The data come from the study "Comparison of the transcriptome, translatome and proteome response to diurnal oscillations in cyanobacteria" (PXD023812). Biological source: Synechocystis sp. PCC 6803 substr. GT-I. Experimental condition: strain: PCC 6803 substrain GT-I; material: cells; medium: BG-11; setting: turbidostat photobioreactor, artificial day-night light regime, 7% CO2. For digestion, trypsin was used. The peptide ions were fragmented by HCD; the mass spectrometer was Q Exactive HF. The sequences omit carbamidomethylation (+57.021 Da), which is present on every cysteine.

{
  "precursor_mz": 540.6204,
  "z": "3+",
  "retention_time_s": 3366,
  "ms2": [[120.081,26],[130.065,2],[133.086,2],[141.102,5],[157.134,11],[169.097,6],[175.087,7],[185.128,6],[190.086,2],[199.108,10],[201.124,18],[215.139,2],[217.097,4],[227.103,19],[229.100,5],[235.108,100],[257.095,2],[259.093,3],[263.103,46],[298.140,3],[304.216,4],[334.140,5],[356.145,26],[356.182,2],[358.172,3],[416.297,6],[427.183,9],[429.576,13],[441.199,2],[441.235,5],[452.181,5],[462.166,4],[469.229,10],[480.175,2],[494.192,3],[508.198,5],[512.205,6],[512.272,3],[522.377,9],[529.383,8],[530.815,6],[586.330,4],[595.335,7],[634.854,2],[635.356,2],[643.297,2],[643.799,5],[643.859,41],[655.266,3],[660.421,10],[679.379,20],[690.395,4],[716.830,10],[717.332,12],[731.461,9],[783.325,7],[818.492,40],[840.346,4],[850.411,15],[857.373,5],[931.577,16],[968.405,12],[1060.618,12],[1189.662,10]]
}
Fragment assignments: y3 = 416.297 | y4 = 529.383 | y5 = 660.421 | y6 = 731.461 | y7 = 818.492 | y8 = 931.577 | y9 = 1060.618 | y9++ = 530.815 | y10 = 1189.662 | y10++ = 595.335 | y11++ = 643.859 | y11+++ = 429.576 | y12++ = 679.379 | b2 = 263.103 | b3 = 334.140 | y10-H2O++ = 586.330 | y11-H2O++ = 634.854 | a2 = 235.108 | AP-CO internal = 141.102 | AP internal = 169.097 | PE-CO internal = 199.108 | IS internal = 201.124 | PE internal = 227.103 | EE internal = 259.093 | APE internal = 298.140 | PEE internal = 356.145 | APEE internal = 427.183 | PEEI internal = 469.229 | Imm-F = 120.081 | y11-H2O++ 13C = 635.356
Proposed peptide: DFAPEEISAMILRK, secure, 99%
Mods: none
Theoretical neutral mass: 1618.8389 Da
Intensity explained: 74%
Bond coverage: 10 of 13
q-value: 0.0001
Source protein: Chaperone protein dnaK3 (dnaK3, P73098)
Neutral mass: 1618.839 Da